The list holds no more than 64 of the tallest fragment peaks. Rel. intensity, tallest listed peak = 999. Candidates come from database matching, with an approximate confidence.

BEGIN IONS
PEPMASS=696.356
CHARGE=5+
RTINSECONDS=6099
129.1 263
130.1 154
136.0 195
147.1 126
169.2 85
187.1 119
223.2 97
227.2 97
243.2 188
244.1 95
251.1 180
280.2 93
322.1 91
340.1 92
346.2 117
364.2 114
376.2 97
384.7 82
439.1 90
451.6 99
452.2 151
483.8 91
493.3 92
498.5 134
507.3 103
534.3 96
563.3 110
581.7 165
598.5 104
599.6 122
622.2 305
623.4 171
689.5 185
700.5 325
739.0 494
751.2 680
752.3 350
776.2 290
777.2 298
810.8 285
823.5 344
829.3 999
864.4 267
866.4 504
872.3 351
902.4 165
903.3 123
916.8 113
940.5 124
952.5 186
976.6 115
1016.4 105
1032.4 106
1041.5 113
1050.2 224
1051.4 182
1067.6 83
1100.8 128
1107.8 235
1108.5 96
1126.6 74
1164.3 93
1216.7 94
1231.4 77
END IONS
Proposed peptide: HLLEEELEGTLDELDRLQIAEEHSDRFIK
Estimated confidence: 0.99
PTMs: none
Chemical formula: C151H241N41O53
Monoisotopic mass: 3476.7423 Da
Cleavages seen: 15 of 28
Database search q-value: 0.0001
Precursor neutral mass: 3476.744 Da
Peak labels: 147.1: y1 | 563.3: y4 | 902.4: y7 | 1231.4: y10 | 1050.2: y17 2+ | 700.5: y17 3+ | 1107.8: y18 2+ | 739.0: y18 3+ | 1164.3: y19 2+ | 829.3: y21 3+ | 872.3: y22 3+ | 251.1: b2 | 364.2: b3 | 493.3: b4 | 622.2: b5 | 751.2: b6 | 376.2: b6 2+ | 864.4: b7 | 1067.6: b18 2+ | 346.2: b3-H2O | 1032.4: b9-H2O | 752.3: b6 isotope | 903.3: y7 isotope

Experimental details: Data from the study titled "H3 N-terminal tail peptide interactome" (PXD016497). The sample comes from Xenopus laevis. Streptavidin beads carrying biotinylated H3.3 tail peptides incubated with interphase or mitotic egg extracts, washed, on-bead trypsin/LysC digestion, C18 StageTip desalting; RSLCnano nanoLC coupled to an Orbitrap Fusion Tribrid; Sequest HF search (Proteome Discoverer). Sample conditions: material: egg extract; extract: biotinylated H3.3 N-terminal tail peptide pull-down, streptavidin beads. Proteins were digested with trypsin. Fragmented using HCD. The fragment scans are low resolution (about ±0.5 m/z).